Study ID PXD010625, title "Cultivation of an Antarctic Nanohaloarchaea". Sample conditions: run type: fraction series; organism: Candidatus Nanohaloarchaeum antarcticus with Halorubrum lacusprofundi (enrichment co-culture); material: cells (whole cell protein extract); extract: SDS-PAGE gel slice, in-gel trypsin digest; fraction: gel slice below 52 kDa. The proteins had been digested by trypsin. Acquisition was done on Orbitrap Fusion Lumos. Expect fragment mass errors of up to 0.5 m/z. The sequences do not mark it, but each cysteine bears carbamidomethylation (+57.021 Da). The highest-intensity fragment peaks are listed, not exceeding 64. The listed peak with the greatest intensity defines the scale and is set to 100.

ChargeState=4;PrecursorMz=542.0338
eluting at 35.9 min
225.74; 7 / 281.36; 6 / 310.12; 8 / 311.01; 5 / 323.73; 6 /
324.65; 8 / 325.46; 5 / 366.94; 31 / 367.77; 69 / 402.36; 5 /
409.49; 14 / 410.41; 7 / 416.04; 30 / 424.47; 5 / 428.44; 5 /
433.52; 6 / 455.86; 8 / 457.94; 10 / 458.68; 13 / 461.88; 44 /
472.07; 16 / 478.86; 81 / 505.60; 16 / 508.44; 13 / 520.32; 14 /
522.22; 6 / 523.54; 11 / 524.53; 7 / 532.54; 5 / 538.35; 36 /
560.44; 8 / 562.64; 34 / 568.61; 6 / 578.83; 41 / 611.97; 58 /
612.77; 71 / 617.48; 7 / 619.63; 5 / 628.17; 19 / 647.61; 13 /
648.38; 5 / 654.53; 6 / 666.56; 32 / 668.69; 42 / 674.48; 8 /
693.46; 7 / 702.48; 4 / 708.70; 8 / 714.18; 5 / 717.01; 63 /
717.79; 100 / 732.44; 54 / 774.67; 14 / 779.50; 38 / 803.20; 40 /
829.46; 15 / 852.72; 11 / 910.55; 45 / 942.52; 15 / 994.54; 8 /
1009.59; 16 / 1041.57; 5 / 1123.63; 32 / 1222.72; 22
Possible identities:
* SHVHVGDPIVN[Deamidated]VMLKEFSR (80%)
Ion assignments:
- y12++, 717.79
- y12+++, 478.86
- y10++, 612.77
- b7+, 732.44
- y7+, 910.55
- y11++, 668.69
- b11++, 578.83
- y14++, 803.20
- y6+, 779.50
- y4+, 538.35
- y9++, 562.64
- y5+, 666.56
- b7++, 366.94
- b12++, 628.17
- y8++, 505.60
- y8+, 1009.59
- b9++, 472.07
- b9+, 942.52
- b8+, 829.46
- y4-H2O+, 520.32
- b5+, 560.44
- y7++, 455.86
- b6+, 617.48
- b10+, 1041.57